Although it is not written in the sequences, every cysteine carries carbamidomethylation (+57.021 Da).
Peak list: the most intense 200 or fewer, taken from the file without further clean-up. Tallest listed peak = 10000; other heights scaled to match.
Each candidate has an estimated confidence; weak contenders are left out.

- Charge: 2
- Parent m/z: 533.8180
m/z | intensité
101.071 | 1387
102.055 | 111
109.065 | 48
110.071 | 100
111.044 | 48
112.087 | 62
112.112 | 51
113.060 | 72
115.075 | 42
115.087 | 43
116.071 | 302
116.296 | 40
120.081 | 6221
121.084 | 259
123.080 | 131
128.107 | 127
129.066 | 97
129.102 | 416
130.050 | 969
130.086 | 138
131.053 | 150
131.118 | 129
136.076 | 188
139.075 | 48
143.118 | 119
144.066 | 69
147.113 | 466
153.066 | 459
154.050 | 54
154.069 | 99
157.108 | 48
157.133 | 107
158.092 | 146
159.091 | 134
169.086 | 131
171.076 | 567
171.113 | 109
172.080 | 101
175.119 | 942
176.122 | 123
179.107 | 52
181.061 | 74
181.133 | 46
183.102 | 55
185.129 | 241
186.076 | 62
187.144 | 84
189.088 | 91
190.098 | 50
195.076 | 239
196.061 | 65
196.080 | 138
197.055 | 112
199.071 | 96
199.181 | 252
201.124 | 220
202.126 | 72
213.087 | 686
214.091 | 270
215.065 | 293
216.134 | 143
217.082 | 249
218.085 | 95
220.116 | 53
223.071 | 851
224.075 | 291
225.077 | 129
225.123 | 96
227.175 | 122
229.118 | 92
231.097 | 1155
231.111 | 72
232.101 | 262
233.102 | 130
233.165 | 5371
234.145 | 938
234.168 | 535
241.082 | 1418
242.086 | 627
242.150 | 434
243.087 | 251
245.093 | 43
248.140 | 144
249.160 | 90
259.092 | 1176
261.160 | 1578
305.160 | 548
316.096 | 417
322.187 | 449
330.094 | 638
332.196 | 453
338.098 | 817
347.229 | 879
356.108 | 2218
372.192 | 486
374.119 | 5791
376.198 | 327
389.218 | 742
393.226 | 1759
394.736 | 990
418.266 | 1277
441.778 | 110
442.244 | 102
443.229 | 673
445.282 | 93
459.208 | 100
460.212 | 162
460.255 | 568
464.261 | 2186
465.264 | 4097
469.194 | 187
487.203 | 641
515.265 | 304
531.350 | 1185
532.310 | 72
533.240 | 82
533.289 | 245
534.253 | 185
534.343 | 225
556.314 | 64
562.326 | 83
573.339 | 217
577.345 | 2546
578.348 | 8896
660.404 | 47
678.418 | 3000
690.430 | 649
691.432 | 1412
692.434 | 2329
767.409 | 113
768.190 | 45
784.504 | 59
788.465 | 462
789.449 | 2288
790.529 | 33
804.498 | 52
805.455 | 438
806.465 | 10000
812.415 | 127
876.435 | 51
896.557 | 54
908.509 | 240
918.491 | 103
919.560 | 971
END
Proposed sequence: FLQFLALSK
Confidence in the match: 0.99
Alternatives: none found
Mods: none | Formula: C53H83N11O12 | Precursor mass error: -0.8 ppm | Share of listed intensity explained: 33% | Cleavages seen: 8 of 8 | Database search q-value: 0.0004 | Precursor neutral mass: 1065.621 Da | Residues whose order the peaks leave open: none
Peak assignments: 101.071 is imm. Q, 120.081 is imm. F, 121.084 is imm. F+i, 129.102 is y1-H2O, 130.086 is y1-NH3, 147.113 is y1, 157.133 is internal LA-CO, 185.129 is internal LA, 201.124 is y4-NH3²⁺, 216.134 is y2-H2O, 233.165 is a2, 234.145 is y2, 234.168 is a2+i, 242.150 is internal LQ, 261.160 is b2, 332.196 is internal FLA, 347.229 is y3, 372.192 is b3-NH3, 389.218 is b3, 394.736 is y7-H2O²⁺, 418.266 is y4, 445.282 is internal FLAL, 460.255 is internal QFLA, 531.350 is y5, 660.404 is y6-H2O, 678.418 is y6, 788.465 is y7-H2O, 789.449 is y7-NH3, 919.560 is y8

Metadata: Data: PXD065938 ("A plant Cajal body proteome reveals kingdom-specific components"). The sample was prepared from Nicotiana benthamiana. Sample details: material: leaf nuclear fractions and isolated Cajal bodies; extract: fluorescence-activated sorted nuclei and particles, crosslink reversed; method: label-free, Orbitrap Exploris 480, top20 HCD; pooled peak list. Digest: trypsin. The software merged each recognised isotope cluster into one peak at charge 1.